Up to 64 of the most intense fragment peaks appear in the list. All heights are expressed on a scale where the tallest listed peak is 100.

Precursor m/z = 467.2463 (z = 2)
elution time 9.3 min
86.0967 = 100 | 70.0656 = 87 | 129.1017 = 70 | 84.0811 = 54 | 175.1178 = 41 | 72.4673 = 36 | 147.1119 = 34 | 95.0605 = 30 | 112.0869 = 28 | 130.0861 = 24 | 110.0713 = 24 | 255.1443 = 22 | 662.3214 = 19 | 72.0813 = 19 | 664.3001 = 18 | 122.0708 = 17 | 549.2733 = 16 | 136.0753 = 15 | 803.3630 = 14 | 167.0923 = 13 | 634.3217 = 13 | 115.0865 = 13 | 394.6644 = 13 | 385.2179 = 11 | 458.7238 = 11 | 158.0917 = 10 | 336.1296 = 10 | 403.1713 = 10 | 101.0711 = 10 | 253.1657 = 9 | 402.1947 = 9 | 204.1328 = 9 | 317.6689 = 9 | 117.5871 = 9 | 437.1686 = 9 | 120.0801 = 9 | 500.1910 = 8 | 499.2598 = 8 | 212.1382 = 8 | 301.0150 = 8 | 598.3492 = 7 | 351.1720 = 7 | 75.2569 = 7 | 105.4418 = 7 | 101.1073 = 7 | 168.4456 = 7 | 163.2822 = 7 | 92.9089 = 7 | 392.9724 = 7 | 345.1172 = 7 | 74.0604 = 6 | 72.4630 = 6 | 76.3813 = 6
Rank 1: IRDNYPR
Assignment confidence: 99%
Alternative assignments: none close
Elemental formula: C40H64N14O12
Explained intensity: 41%
Cleavages seen: 5 of 6
Protein: Putative Extracellular ligand-binding receptor (NITMOv2_3703, A0A0K2GGK7)
Location: 214-220
Taxon: Nitrospira moscoviensis
Precursor neutral mass: 932.478 Da
Order not fixed by the main ion series: I1-R2
Identified fragments: 175.1178 -> y1; 549.2733 -> y4; 664.3001 -> y5; 385.2179 -> b3; 499.2598 -> b4; 662.3214 -> b5; 158.0917 -> y1-NH3; 255.1443 -> y2-NH3; 402.1947 -> y6-NH3(2+); 253.1657 -> b2-NH3; 70.0656 -> immonium P; 86.0967 -> immonium L/I; 112.0869 -> immonium R-NH3; 136.0753 -> immonium Y

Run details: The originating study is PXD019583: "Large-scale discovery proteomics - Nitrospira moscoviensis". Species of origin: Nitrospira moscoviensis. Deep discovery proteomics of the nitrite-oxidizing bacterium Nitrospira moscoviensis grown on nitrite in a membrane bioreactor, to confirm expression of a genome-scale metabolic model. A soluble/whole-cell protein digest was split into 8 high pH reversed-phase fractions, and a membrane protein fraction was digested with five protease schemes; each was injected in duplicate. Conditions of this sample: run type: fraction series; strain: M-1; genome: NZ_CP011801.1; material: cells; medium: NOB mineral salts medium with nitrite; setting: membrane bioreactor, steady state; extract: soluble protein fraction, high pH reversed-phase fractionated; fraction: high pH fraction 2. The enzyme used for digestion was trypsin. The peptides were measured on Q Exactive.